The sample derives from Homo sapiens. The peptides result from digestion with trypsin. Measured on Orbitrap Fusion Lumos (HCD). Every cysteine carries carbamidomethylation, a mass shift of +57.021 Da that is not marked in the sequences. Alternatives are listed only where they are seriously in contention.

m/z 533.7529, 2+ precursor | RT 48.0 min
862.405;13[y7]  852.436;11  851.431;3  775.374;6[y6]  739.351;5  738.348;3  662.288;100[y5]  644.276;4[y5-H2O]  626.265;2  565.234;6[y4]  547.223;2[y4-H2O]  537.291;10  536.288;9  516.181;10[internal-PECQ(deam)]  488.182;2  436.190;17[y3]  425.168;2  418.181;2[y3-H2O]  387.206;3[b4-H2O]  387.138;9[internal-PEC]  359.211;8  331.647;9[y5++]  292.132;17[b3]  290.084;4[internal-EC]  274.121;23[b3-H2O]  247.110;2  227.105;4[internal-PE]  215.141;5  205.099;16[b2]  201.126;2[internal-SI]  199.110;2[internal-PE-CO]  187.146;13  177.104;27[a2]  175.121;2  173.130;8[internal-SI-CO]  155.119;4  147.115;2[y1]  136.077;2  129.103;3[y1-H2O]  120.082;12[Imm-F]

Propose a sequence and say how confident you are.
GFSIPECQ(deam)K
Certainty: 99%

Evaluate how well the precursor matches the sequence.
Referenced to the computed m/z of 533.7473, the error is +10.4 ppm.

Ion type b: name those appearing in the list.
b2 and b3.

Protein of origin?
Citrate synthase, mitochondrial (CS, O75390), residues 95 to 103.